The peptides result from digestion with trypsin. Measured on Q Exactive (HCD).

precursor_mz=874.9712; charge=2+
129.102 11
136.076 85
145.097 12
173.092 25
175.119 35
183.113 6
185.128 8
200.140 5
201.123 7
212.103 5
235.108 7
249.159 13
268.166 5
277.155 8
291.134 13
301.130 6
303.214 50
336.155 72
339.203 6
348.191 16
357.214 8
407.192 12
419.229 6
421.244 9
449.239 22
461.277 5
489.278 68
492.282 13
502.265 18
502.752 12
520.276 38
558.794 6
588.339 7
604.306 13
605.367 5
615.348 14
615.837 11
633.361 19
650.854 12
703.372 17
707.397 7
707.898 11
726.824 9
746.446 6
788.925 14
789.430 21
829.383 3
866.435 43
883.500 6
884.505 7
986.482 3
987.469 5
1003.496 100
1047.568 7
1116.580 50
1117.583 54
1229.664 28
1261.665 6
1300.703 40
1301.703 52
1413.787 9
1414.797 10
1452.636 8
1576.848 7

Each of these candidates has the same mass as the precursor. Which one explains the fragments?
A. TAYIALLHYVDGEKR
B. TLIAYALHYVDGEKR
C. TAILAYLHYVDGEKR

Chosen: A (TAYIALLHYVDGEKR). Matched b and y ions per candidate: 23 for A, 12 for B and 15 for C.

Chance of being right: 99%
Assignments: 136.076 -> immonium Y; 145.097 -> a2+; 173.092 -> b2+; 175.119 -> y1+; 185.128 -> internal IA; 235.108 -> internal AY; 249.159 -> internal YI-CO; 277.155 -> internal YI; 301.130 -> internal HY; 303.214 -> y2+; 336.155 -> b3+; 348.191 -> internal AYI; 419.229 -> internal AYIA; 421.244 -> a4+; 449.239 -> b4+; 461.277 -> internal YIAL; 489.278 -> y4+; 492.282 -> a5+; 502.265 -> b5-H2O+; 520.276 -> b5+; 558.794 -> y9++; 604.306 -> y5+; 605.367 -> a6+; 615.348 -> b6-H2O+; 633.361 -> b6+; 650.854 -> y11++; 703.372 -> y6+; 707.397 -> y12++; 707.898 -> y12++ iso1; 746.446 -> b7+; 788.925 -> y13++; 789.430 -> y13++ iso1; 866.435 -> y7+; 883.500 -> b8+; 1003.496 -> y8+; 1116.580 -> y9+; 1117.583 -> y9+ iso1; 1229.664 -> y10+; 1300.703 -> y11+; 1301.703 -> y11+ iso1; 1413.787 -> y12+; 1414.797 -> y12+ iso1; 1576.848 -> y13+